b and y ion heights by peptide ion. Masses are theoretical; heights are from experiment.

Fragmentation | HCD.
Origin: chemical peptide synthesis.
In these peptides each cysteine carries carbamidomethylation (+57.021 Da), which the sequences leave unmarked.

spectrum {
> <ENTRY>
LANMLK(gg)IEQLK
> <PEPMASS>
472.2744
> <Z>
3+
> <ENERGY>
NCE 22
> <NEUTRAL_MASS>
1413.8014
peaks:
147.113 [240] (y1)
185.128 [370] (b2)
260.197 [130] (y2)
299.171 [180] (b3)
315.695 [40] (y5++)
388.255 [140] (y3)
393.221 [160] (b6++)
430.212 [250] (b4)
436.764 [630] (y6++)
493.306 [280] (y7++)
517.298 [490] (y4)
543.296 [220] (b5)
558.826 [320] (y8++)
615.847 [1000] (y9++)
630.382 [830] (y5)
651.366 [1000] (y10++)
785.434 [180] (b6)
872.520 [220] (y6)
985.604 [110] (y7)
1155.619 [40] (b9)
}

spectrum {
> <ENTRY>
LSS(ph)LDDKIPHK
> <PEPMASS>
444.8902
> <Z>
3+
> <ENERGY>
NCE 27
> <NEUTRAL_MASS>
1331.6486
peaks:
147.113 [280] (y1)
191.116 [30] (y3++)
201.123 [180] (b2)
284.172 [160] (y2)
311.705 [90] (y5++)
368.122 [40] (b3)
369.219 [380] (y6++)
381.224 [1000] (y3)
426.732 [60] (y7++)
483.274 [120] (y8++)
494.309 [240] (y4)
566.774 [220] (y9++)
596.233 [130] (b5)
610.290 [340] (y10++)
622.404 [80] (y5)
711.260 [50] (b6)
737.430 [80] (y6)
839.355 [80] (b7)
852.457 [170] (y7)
}

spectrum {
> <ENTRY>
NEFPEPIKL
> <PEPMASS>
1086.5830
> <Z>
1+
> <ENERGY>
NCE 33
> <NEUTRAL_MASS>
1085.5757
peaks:
244.093 [510] (b2)
260.197 [590] (y2)
373.281 [50] (y3)
391.161 [560] (b3)
470.334 [1000] (y4)
488.214 [50] (b4)
617.257 [60] (b5)
696.429 [570] (y6)
827.393 [50] (b7)
843.497 [200] (y7)
}

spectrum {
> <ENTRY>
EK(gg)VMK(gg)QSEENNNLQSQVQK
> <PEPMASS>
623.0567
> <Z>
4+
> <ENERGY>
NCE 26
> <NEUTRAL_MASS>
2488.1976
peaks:
147.113 [120] (y1)
275.171 [100] (y2)
295.169 [30] (y5++)
359.198 [40] (y6++)
372.188 [80] (b2)
374.240 [100] (y3)
415.740 [40] (y7++)
422.721 [30] (b5++)
471.256 [70] (b3)
486.750 [60] (b6++)
502.298 [80] (y4)
515.904 [30] (b11+++)
530.266 [20] (b7++)
553.918 [120] (b12+++)
589.330 [760] (y5)
591.613 [30] (b13+++)
594.788 [110] (b8++)
602.297 [70] (b4)
659.309 [40] (b9++)
663.309 [20] (b15+++)
716.330 [100] (b10++)
717.389 [1000] (y6)
773.352 [380] (b11++)
844.435 [30] (b5)
886.915 [160] (b13++)
950.945 [20] (b14++)
972.493 [30] (b6)
1188.568 [20] (b8)
}

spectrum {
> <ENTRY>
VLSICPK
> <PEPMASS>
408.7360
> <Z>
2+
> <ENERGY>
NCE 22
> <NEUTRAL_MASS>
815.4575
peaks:
213.160 [280] (b2)
244.166 [50] (y2)
300.192 [10] (b3)
302.660 [10] (y5++)
359.202 [30] (y6++)
404.196 [50] (y3)
517.280 [50] (y4)
604.312 [1000] (y5)
717.396 [180] (y6)
}

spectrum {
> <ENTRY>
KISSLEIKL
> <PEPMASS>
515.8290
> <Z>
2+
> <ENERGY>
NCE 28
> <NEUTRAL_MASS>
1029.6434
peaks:
132.102 [91] (y1)
242.186 [409] (b2)
260.197 [546] (y2)
329.218 [45] (b3)
373.281 [364] (y3)
450.282 [68] (b8++)
502.324 [45] (y4)
529.334 [68] (b5)
615.408 [45] (y5)
658.377 [500] (b6)
702.440 [68] (y6)
771.461 [977] (b7)
789.472 [1000] (y7)
899.556 [68] (b8)
902.556 [477] (y8)
}

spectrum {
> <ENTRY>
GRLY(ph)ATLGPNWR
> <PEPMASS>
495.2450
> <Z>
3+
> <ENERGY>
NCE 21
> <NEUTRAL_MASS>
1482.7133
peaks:
175.119 [80] (y1)
286.651 [350] (y4++)
315.161 [580] (y5++)
371.668 [130] (b6++)
371.703 [150] (y6++)
428.210 [140] (b7++)
456.721 [240] (b8++)
475.241 [50] (y3)
572.294 [720] (y4)
629.315 [1000] (y5)
641.281 [130] (b5)
742.328 [570] (b6)
855.412 [210] (b7)
912.434 [170] (b8)
}

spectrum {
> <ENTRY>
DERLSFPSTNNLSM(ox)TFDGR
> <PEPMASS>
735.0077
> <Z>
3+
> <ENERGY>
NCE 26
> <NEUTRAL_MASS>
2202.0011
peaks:
175.119 [40] (y1)
232.140 [200] (y2)
245.077 [10] (b2)
347.167 [80] (y3)
371.663 [10] (y6++)
401.178 [30] (b3)
415.179 [60] (y7++)
423.211 [40] (b7++)
471.721 [40] (y8++)
494.236 [130] (y4)
514.262 [40] (b4)
517.251 [20] (b9++)
528.743 [40] (y9++)
574.273 [50] (b10++)
585.764 [20] (y10++)
595.283 [250] (y5)
601.294 [130] (b5)
631.294 [250] (b11++)
636.288 [10] (y11++)
687.836 [370] (b12++)
728.330 [220] (y13++)
731.352 [60] (b13++)
742.319 [250] (y6)
748.362 [730] (b6)
804.870 [20] (b14++)
829.351 [1000] (y7)
845.415 [30] (b7)
932.447 [160] (b8)
942.435 [220] (y8)
979.973 [20] (y17++)
1033.495 [170] (b9)
1056.478 [90] (y9)
1147.538 [160] (b10)
1170.521 [80] (y10)
1261.581 [150] (b11)
1271.568 [20] (y11)
1358.600 [30] (y12)
1374.665 [70] (b12)
}

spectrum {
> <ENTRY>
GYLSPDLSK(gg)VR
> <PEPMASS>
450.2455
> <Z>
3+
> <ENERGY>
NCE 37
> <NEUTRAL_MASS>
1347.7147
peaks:
175.119 [250] (y1)
221.092 [240] (b2)
274.187 [190] (y2)
334.176 [60] (b3)
421.208 [50] (b4)
464.764 [430] (y7++)
508.280 [30] (y8++)
516.325 [290] (y3)
603.357 [980] (y4)
716.441 [790] (y5)
831.468 [1000] (y6)
928.521 [340] (y7)
1015.553 [70] (y8)
}

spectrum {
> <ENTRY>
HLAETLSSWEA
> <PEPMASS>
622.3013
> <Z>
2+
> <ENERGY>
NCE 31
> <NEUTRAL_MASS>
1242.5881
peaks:
251.150 [450] (b2)
451.230 [283] (b4)
552.278 [783] (b5)
665.362 [883] (b6)
752.394 [633] (b7)
839.426 [1000] (b8)
1025.505 [933] (b9)
}

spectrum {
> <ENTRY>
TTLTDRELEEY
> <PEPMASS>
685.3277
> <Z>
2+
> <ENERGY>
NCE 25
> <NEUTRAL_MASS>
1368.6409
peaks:
182.081 [850] (y1)
203.103 [480] (b2)
311.124 [200] (y2)
316.187 [50] (b3)
409.206 [20] (b7++)
417.234 [70] (b4)
440.166 [90] (y3)
465.748 [30] (b8++)
530.269 [200] (b9++)
584.280 [80] (y9++)
594.791 [800] (b10++)
682.293 [30] (y5)
688.362 [60] (b6)
817.405 [140] (b7)
838.394 [70] (y6)
930.489 [560] (b8)
953.421 [240] (y7)
1054.469 [630] (y8)
1059.532 [1000] (b9)
1167.553 [610] (y9)
1188.574 [590] (b10)
1268.600 [40] (y10)
}

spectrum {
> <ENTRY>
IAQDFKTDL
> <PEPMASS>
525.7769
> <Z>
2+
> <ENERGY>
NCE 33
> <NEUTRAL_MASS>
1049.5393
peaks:
132.102 [290] (y1)
185.128 [930] (b2)
247.129 [150] (y2)
312.174 [40] (y5++)
313.187 [110] (b3)
348.177 [90] (y3)
428.214 [60] (b4)
433.716 [130] (y7++)
460.230 [30] (b8++)
469.235 [30] (y8++)
476.271 [740] (y4)
575.282 [50] (b5)
623.340 [720] (y5)
703.377 [30] (b6)
738.367 [890] (y6)
804.425 [40] (b7)
866.425 [460] (y7)
919.452 [230] (b8)
937.463 [1000] (y8)
}

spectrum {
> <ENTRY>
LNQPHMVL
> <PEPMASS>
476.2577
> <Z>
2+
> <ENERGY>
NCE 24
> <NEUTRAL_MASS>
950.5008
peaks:
132.102 [360] (y1)
228.134 [730] (b2)
231.170 [140] (y2)
356.193 [300] (b3)
361.176 [200] (b6++)
362.211 [30] (y3)
362.694 [60] (y6++)
410.710 [390] (b7++)
419.716 [130] (y7++)
453.246 [60] (b4)
499.270 [280] (y4)
590.305 [110] (b5)
596.323 [1000] (y5)
721.345 [210] (b6)
724.381 [620] (y6)
820.413 [300] (b7)
838.424 [600] (y7)
}

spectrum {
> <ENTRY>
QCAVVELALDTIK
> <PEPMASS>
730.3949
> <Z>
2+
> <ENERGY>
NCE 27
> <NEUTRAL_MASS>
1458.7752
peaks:
147.113 [80] (y1)
260.197 [40] (y2)
289.096 [290] (b2)
360.134 [200] (b3)
361.245 [110] (y3)
459.202 [170] (b4)
476.271 [120] (y4)
501.298 [20] (y9++)
558.270 [50] (b5)
589.356 [130] (y5)
660.393 [270] (y6)
666.366 [20] (y12++)
687.313 [20] (b6)
773.477 [280] (y7)
800.397 [10] (b7)
871.434 [20] (b8)
902.519 [560] (y8)
1001.588 [740] (y9)
1100.656 [200] (y10)
1171.693 [280] (y11)
1200.593 [1000] (b11)
1313.677 [40] (b12)
1331.724 [20] (y12)
}